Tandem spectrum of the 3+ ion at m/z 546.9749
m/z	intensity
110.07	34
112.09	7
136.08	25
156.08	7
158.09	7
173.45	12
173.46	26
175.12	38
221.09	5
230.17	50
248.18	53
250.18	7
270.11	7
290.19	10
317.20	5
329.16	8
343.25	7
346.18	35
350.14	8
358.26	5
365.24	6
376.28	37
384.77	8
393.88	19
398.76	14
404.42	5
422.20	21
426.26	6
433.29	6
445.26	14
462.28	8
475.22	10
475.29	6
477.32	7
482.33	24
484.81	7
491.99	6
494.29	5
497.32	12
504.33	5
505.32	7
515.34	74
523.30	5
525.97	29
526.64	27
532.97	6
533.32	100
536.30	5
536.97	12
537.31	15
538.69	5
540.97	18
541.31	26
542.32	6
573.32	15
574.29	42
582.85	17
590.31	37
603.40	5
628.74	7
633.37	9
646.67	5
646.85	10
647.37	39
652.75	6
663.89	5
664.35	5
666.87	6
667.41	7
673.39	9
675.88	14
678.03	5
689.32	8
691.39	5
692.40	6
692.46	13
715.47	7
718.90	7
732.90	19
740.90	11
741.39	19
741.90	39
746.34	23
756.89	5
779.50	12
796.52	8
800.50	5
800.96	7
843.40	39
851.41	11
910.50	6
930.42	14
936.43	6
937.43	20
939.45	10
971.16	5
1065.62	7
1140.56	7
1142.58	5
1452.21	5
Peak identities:
175.12 → y1
346.18 → y3
475.22 → y4
574.29 → y5
689.32 → y6
746.34 → y7
843.40 → y8
422.20 → y8²⁺
930.42 → y9
1140.56 → y11
343.25 → b1
250.18 → b2²⁺
796.52 → b5
398.76 → b5²⁺
1065.62 → b8
533.32 → b8²⁺
582.85 → b9²⁺
647.37 → b10²⁺
675.88 → b11²⁺
732.90 → b12²⁺
158.09 → y1-NH3
329.16 → y3-NH3
482.33 → b2-NH3
290.19 → b3-NH3²⁺
692.46 → b4-NH3
779.50 → b5-NH3
666.87 → b11-H2O²⁺
540.97 → p-H2O³⁺
541.31 → p-NH3³⁺
270.11 → int PGD
112.09 → imm(R-NH3)
230.17 → whole tag
Candidate: (tmt)-LRPLSPGDVEGNR
How sure: 0.99
Chemical formula: C67[13C]4H120N21[15N]O22
Precursor error: -1.4 ppm
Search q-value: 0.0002
Precursor neutral mass: 1637.903 Da

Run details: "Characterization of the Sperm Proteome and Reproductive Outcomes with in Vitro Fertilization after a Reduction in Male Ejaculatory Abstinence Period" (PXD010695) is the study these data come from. The biological source of the sample is Homo sapiens. Experimental condition: material: sperm from semen; clinical group: normal. The sample was digested using trypsin. The peptide ions were fragmented by HCD; the mass spectrometer was Orbitrap Fusion.